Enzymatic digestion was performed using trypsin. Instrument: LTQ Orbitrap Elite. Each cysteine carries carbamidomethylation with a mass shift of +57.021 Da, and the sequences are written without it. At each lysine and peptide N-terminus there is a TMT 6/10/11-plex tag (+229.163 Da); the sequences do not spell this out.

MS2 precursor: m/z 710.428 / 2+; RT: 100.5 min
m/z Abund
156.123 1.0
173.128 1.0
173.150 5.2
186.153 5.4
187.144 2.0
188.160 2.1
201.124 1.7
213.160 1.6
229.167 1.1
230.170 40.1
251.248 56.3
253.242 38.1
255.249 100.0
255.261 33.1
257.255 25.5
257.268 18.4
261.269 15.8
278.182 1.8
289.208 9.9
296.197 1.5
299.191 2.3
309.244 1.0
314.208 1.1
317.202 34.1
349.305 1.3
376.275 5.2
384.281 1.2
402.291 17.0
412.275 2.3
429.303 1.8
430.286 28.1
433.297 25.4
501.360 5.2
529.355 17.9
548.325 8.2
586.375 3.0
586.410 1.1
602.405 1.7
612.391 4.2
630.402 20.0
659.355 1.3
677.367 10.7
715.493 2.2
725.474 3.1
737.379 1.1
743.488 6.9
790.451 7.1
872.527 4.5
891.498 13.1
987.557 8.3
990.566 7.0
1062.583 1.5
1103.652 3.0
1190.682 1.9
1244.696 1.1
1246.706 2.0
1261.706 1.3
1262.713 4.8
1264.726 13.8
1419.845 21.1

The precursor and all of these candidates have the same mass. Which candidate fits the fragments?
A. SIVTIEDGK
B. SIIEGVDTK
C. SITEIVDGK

(A)

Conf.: very high
Peaks accounted for: cleaved tag 230.170, b1 317.202, b2 430.286, y2 433.297, p 1419.845, b4 630.402, b3 529.355, a2 402.291, y6 891.498, y4 677.367, a1 289.208, b7 987.557, y3 548.325, y5 790.451, y7 990.566, b5 743.488, y1 376.275, a3 501.360, b6 872.527, b4-H2O 612.391, b5-H2O 725.474, y8 1103.652, b2-H2O 412.275, a5 715.493, a4 602.405, internal IVT-H2O 296.197, y4-H2O 659.355, internal IVT 314.208